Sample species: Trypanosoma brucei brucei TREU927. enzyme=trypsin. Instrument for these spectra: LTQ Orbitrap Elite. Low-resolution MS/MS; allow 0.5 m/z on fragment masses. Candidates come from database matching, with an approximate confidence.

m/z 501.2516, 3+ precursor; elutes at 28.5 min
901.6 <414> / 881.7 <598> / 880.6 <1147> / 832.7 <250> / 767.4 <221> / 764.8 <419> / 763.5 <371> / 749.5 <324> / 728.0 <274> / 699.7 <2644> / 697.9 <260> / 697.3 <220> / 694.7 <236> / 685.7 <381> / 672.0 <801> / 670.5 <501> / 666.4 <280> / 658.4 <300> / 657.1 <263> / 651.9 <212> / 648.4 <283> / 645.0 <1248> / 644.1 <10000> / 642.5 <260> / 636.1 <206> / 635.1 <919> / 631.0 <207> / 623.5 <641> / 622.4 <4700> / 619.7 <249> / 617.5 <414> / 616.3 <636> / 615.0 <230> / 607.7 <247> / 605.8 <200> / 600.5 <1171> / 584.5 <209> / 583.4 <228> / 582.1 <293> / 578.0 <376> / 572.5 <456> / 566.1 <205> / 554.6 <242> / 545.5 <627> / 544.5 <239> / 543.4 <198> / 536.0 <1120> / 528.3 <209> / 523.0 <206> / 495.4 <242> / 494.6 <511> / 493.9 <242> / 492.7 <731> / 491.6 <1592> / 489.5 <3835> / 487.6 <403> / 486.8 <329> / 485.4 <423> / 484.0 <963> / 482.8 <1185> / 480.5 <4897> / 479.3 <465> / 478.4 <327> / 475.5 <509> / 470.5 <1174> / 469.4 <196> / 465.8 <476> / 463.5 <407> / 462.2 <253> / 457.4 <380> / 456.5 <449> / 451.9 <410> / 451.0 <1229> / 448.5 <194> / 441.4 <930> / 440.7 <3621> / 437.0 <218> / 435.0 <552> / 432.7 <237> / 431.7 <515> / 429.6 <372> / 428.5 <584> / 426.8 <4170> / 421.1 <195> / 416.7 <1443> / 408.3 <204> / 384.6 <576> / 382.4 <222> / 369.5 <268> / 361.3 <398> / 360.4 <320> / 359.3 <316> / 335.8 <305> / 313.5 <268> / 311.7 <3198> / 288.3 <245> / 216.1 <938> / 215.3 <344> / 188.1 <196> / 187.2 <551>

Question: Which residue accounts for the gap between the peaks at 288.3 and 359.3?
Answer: The match is alanine (A): gap 71.0, residue mass 71.0.

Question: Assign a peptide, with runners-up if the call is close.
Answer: NTSEAVHFADAALR, confident, 99%

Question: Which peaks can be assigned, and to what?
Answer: 288.3 = y2 +LR, 359.3 = y3 +A, 616.3 = y6 +ADA, 451.0 = y8^2 +HF, 536.0 = y10^2 +AV, 600.5 = y11^2 +E, 644.1 = y12^2 +S, 216.1 = b2 +NT, 470.5 = b9-H2O^2